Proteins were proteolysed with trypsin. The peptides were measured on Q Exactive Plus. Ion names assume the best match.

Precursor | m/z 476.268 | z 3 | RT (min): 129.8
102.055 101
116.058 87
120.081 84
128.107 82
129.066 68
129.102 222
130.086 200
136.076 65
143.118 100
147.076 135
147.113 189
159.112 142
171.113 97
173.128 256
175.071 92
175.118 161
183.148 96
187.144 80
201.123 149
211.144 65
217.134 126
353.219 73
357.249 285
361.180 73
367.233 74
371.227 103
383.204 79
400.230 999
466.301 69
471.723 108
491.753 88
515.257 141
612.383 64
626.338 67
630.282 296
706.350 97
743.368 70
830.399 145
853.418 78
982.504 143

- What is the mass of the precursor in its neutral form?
  The expression (m/z − 1.00728) × 3 evaluates to 1425.782 Da.

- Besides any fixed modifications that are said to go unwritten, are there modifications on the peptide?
  None.

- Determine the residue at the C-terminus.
  Arginine, written R.

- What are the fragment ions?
  143.118 → internal IG-CO
171.113 → internal IG
173.128 → a_2
175.118 → y_1
201.123 → b_2
353.219 → b_4-H2O
371.227 → b_4
383.204 → y_3-NH3
400.230 → y_3
466.301 → b_5-H2O
515.257 → y_4
630.282 → y_5
743.368 → y_6
830.399 → y_7

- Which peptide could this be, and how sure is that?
  VTIGLLSLDDPQR
P(correct): 99%

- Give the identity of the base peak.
  The peak at m/z 400.230 is assigned to y_3, which represents the last 3 residues (PQR), charge 1+.